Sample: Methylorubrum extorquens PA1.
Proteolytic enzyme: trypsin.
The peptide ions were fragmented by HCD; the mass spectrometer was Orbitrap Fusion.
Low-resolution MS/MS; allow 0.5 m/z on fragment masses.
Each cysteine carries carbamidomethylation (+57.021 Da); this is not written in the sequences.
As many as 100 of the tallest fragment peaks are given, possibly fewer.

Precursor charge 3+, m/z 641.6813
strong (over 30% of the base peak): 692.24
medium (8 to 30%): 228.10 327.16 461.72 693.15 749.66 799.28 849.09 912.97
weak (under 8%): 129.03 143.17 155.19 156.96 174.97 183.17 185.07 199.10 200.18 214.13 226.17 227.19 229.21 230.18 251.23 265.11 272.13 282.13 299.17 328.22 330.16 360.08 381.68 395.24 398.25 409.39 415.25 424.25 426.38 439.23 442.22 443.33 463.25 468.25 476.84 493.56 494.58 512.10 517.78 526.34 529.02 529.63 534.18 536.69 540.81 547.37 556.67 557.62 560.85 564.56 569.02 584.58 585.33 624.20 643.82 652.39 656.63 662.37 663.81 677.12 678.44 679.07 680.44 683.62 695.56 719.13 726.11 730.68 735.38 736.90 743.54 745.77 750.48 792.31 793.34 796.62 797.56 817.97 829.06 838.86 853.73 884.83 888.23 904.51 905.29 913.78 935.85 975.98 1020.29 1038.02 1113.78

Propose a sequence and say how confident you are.
VGAVVDPGGDLDRIEAAIR, high

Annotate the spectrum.
692.24 is y13^2 | 228.10 is b3 | 799.28 is y15^2 | 749.66 is y14^2 | 327.16 is b4 | 461.72 is y13^3 | 912.97 is y18^2 | 129.03 is a2 | 529.02 is y9^2 | 426.38 is b5

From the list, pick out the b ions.
b3, b4 and b5.